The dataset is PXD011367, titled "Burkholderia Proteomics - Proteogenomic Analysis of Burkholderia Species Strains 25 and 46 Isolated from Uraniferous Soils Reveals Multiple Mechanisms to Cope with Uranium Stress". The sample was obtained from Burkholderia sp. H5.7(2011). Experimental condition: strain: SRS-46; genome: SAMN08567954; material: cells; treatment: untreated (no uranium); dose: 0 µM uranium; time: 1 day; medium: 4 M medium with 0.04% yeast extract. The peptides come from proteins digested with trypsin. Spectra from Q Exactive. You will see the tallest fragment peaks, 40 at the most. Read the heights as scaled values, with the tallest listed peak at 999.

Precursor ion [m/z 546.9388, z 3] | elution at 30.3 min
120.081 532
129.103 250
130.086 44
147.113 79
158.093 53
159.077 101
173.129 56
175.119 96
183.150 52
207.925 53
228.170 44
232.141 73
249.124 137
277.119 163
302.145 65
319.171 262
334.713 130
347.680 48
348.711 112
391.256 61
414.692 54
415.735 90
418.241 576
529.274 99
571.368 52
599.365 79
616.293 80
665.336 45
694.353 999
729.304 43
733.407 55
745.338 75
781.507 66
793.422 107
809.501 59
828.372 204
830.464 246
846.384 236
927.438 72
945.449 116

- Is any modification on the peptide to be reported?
  No reportable modification.

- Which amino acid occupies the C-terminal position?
  Residue: arginine (R).

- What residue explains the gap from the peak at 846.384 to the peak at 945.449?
  The spacing comes out at 99.065. That corresponds to valine (V), residue mass 99.068.

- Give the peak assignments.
  175.119  y(1)+ +R
232.141  y(2)+ +G
319.171  y(3)+ +S
418.241  y(4)+ +V
694.353  y(6)+ +FE
347.680  y(6)++
793.422  y(7)+ +V
228.170  b(2)+ +VK
616.293  b(6)+
745.338  b(7)+ +E
846.384  b(8)+ +T
945.449  b(9)+ +V
158.093  y(1)-NH3+
302.145  y(3)-NH3+
529.274  y(5)-H2O+
828.372  b(8)-H2O+
414.692  b(8)-H2O++
927.438  b(9)-H2O+
159.077  int TG
249.124  int FE-CO
277.119  int FE
120.081  imm(F)

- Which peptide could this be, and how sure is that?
  VKDTGDETVFEVSGR [secure]

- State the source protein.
  Large ribosomal subunit assembly factor BipA (typA, A0A2S8IBP5, Burkholderia cepacia), residues 348 to 362; number of other genes with the same peptide: 1.

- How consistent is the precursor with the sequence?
  +3.0 ppm, based on a calculated m/z of 546.9372.

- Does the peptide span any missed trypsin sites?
  1 in total, after K2.